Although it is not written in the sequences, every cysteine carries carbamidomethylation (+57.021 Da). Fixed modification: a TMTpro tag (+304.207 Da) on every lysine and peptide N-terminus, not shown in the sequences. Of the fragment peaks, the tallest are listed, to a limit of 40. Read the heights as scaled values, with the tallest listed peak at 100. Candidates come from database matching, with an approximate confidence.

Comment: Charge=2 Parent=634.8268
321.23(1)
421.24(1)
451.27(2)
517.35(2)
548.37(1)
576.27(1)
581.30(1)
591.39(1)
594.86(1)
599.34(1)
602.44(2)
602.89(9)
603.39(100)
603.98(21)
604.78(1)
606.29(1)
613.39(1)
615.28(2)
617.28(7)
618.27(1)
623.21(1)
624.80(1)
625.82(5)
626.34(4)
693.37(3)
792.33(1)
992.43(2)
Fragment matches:
  693.37 y5
  625.82 parent-H2O^2
Proposed sequence: EAALEEM(ox)R
Probability correct: 0.90
Modified residues: oxidation on M7
Cleavages seen: 1 of 7

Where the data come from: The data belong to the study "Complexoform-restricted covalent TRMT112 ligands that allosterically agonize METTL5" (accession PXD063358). In terms of species, the sample is from Homo sapiens. Chemical proteomic (activity-based protein profiling) study of bicyclopyrrolidine acrylamide stereoprobes to find proteins they engage stereoselectively in human cancer cells, leading to a TRMT112 ligand that acts only in the METTL5 complex. These runs are fractions of one TMT multiplex from protein-directed ABPP in Ramos cells pretreated with non-alkyne competitors or DMSO and then with stereomatched alkyne probes. Sample details: strain: Ramos; material: cells; extract: streptavidin enrichment of probe-labelled proteins (protein-directed ABPP); method: TMT multiplex, MS3, Orbitrap; multiplexed conditions: DMSO or competitors FWG-1A, FWG-1B, FWG-2A, FWG-2B (50 µM, 3 h) followed by alkyne probes FWG-3A, FWG-3B, FWG-4A, FWG-4B (10 µM, 1 h); fraction: 02. Digestion enzyme: trypsin. Fragmentation mode: CID. Fragments were measured at unit resolution, so match them within 0.5 m/z.